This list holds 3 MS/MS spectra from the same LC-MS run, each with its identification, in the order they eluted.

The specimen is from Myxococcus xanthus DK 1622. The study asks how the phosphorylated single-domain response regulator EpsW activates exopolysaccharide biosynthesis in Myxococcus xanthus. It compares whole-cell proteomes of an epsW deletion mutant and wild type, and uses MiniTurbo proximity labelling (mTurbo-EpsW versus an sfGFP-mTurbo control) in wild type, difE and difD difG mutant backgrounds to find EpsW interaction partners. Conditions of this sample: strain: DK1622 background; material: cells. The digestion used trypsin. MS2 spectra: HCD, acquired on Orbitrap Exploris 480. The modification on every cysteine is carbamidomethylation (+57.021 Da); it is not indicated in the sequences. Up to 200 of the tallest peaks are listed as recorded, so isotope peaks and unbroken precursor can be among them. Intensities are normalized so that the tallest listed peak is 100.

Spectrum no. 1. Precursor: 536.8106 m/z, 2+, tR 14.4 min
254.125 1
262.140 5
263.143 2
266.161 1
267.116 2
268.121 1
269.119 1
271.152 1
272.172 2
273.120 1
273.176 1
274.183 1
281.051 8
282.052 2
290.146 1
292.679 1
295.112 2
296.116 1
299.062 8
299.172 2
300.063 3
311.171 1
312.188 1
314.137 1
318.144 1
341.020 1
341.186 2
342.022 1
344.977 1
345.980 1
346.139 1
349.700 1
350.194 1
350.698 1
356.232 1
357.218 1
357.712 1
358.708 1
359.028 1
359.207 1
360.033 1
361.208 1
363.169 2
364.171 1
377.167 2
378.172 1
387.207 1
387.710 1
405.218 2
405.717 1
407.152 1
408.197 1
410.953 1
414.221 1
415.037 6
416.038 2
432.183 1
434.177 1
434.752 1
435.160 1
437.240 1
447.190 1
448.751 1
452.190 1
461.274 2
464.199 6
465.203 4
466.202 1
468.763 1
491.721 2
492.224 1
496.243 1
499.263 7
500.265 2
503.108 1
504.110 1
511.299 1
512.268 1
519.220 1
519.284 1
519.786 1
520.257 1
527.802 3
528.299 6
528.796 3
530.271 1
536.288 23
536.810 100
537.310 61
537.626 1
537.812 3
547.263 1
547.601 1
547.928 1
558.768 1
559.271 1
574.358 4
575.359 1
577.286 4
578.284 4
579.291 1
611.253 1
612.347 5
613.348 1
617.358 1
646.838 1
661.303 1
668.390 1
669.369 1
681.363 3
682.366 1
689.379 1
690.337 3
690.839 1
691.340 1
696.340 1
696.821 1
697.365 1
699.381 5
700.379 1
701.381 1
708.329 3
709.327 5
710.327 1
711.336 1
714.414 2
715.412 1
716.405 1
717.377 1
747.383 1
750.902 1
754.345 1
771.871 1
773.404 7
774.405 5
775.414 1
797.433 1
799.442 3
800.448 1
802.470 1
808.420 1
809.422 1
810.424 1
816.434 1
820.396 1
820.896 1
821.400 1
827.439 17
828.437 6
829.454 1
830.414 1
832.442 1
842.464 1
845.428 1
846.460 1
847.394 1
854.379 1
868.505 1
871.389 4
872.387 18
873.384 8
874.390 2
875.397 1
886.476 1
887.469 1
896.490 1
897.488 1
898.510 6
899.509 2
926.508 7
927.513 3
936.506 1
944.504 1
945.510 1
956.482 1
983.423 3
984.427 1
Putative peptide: NRLDISQVK
Confidence: confident
Calculated monoisotopic mass: 1071.6037 Da
Cleavages seen: 7 of 8
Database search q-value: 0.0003
Ion assignments: b2-NH3 at 254.125, b2 at 271.152, b6-H2O 2+ at 341.186, b6 2+ at 350.194, b6 2+ iso1 at 350.698, y3-H2O at 356.232, y3-NH3 at 357.218, b7-H2O 2+ at 405.218, b7-H2O 2+ iso1 at 405.717, b7 2+ at 414.221, y4 at 461.274, b4 at 499.263, b4 iso1 at 500.265, prec-H2O 2+ at 527.802, prec-NH3 2+ at 528.299, prec-NH3 2+ iso1 at 528.796, prec 2+ at 536.810, prec 2+ iso1 at 537.310, prec 2+ iso2 at 537.812, y5 at 574.358, y5 iso1 at 575.359, b5 at 612.347, b5 iso1 at 613.348, b6-H2O at 681.363, b6-H2O iso1 at 682.366, y6 at 689.379, b6 at 699.381, b6 iso1 at 700.379, b6 iso2 at 701.381, a7 at 799.442, a7 iso1 at 800.448, y7 at 802.470, b7 at 827.439, b7 iso1 at 828.437, a8 at 898.510, a8 iso1 at 899.509, b8 at 926.508, b8 iso1 at 927.513

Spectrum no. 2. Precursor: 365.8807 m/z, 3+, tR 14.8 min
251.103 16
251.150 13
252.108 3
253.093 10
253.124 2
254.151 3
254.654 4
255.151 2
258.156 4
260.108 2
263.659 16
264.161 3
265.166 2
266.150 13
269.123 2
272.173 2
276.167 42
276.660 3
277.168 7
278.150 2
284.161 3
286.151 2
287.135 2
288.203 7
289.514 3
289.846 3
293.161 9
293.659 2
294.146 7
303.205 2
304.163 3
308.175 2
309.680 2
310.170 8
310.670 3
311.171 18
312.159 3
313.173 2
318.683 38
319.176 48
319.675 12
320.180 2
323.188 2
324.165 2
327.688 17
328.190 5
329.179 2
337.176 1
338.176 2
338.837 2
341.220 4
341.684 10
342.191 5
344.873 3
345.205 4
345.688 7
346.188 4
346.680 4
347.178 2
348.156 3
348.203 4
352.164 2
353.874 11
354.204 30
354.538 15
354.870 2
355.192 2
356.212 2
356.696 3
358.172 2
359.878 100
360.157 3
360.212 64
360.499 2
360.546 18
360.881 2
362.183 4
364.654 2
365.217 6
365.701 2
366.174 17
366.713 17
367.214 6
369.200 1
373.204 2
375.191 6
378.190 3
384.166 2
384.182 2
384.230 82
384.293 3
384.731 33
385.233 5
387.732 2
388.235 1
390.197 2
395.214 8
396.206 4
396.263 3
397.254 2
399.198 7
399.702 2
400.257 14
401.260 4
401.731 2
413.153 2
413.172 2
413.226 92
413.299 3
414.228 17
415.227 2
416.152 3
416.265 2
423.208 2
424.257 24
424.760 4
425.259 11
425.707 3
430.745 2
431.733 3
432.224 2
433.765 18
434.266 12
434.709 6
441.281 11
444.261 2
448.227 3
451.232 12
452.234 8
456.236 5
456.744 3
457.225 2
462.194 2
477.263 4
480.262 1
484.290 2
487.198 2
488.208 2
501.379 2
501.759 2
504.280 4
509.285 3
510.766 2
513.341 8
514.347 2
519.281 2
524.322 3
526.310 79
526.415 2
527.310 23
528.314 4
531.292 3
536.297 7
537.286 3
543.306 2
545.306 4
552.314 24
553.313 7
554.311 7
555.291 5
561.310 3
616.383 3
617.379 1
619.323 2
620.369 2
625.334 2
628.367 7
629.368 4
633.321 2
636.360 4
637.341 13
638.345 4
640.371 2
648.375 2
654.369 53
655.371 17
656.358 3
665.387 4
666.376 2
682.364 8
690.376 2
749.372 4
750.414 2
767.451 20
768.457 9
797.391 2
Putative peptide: QTVLQIHTR
Confidence: confident
Calculated monoisotopic mass: 1094.6196 Da
Cleavages seen: 7 of 8
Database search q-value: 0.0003
Ion assignments: internal IH at 251.150, y4-H2O 2+ at 254.654, y2-H2O at 258.156, y4 2+ at 263.659, y4 2+ iso1 at 264.161, y2 at 276.167, y2 iso1 at 277.168, y7 3+ at 289.514, y7 3+ iso1 at 289.846, b3-H2O at 311.171, b3-NH3 at 312.159, y5-H2O 2+ at 318.683, y5-NH3 2+ at 319.176, y5-NH3 2+ iso1 at 319.675, y5 2+ at 327.688, y5 2+ iso1 at 328.190, b3 at 329.179, internal VLQ at 341.220, prec-H2O 3+ at 359.878, prec-H2O 3+ iso1 at 360.212, prec-H2O 3+ iso2 at 360.546, prec-H2O 3+ iso3 at 360.881, y6 2+ at 384.230, y6 2+ iso1 at 384.731, y6 2+ iso2 at 385.233, y3-H2O at 395.214, b7-H2O 2+ at 401.731, y3 at 413.226, y3 iso1 at 414.228, y3 iso2 at 415.227, b4-H2O at 424.257, b4-H2O iso1 at 425.259, y7 2+ at 433.765, y7 2+ iso1 at 434.266, y8 2+ at 484.290, y4-NH3 at 509.285, y4 at 526.310, y4 iso1 at 527.310, y4 iso2 at 528.314, b5-H2O at 552.314, b5-H2O iso1 at 553.313, y5-H2O at 636.360, y5-NH3 at 637.341, y5-NH3 iso1 at 638.345, y5 at 654.369, y5 iso1 at 655.371, y6 at 767.451, y6 iso1 at 768.457

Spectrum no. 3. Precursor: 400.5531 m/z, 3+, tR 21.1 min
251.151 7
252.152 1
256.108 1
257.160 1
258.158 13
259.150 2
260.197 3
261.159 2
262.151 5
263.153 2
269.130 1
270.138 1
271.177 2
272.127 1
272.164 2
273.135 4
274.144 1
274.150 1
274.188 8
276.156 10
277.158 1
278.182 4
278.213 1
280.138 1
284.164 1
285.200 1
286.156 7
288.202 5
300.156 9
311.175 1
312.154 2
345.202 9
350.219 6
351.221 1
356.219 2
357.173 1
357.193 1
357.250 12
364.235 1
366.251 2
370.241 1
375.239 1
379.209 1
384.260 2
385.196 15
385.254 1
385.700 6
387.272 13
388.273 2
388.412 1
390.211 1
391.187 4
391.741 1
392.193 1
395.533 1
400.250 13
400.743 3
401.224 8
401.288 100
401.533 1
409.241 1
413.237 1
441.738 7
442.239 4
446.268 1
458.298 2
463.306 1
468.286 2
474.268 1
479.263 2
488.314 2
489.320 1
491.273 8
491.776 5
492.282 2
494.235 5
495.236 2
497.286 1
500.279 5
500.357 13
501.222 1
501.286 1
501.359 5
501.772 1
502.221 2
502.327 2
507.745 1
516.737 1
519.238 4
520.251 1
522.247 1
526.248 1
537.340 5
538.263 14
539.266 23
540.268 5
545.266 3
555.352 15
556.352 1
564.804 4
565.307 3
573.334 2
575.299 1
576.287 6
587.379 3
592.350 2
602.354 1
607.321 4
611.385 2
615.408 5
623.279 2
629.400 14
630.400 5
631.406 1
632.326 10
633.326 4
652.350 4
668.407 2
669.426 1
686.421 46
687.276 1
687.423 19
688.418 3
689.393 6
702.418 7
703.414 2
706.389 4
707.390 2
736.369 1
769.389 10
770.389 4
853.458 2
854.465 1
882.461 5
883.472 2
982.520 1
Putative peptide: AFVLHLQDEK
Confidence: confident
Calculated monoisotopic mass: 1198.6346 Da
Cleavages seen: 8 of 9
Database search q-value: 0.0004
Ion assignments: y2 at 276.156, y2 iso1 at 277.158, y6 2+ at 385.196, y6 2+ iso1 at 385.700, y3 at 391.187, y3 iso1 at 392.193, y7 2+ at 441.738, y7 2+ iso1 at 442.239, y8 2+ at 491.273, y8 2+ iso1 at 491.776, y8 2+ iso2 at 492.282, y4-H2O at 501.222, y4-NH3 at 502.221, y4 at 519.238, y9 2+ at 564.804, y9 2+ iso1 at 565.307, y5 at 632.326, y5 iso1 at 633.326, y6 at 769.389, y6 iso1 at 770.389, y7 at 882.461, y7 iso1 at 883.472